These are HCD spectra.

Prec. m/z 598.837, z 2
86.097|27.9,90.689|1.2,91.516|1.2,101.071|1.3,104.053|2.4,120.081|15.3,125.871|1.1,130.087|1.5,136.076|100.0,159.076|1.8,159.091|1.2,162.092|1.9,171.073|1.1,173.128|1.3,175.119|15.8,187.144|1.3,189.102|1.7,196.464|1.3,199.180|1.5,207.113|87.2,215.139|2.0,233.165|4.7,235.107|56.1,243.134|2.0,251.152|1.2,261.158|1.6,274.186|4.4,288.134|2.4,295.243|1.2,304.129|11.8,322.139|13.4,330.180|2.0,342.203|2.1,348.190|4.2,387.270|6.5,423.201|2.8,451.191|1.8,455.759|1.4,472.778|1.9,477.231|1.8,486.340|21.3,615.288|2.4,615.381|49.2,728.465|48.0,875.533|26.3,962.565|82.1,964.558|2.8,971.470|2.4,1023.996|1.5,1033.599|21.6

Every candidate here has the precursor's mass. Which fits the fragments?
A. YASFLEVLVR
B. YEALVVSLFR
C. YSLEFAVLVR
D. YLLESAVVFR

Answer A: YASFLEVLVR.

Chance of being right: 0.99
Identified fragments: immonium Y 136.076, a2 207.113, y8 962.565, b2 235.107, y5 615.381, y6 728.465, immonium L/I 86.097, y7 875.533, y9 1033.599, y4 486.340, y1 175.119, immonium F 120.081, b3 322.139, b3-H2O 304.129, y3 387.270, internal FL-CO 233.165, y2 274.186, internal SFL 348.190, internal LEV 342.203, internal LE 243.134, internal LE-CO 215.139, internal SFL-H2O 330.180, y8-H2O²⁺ 472.778, internal SFLE 477.231, internal AS 159.076, internal FL 261.158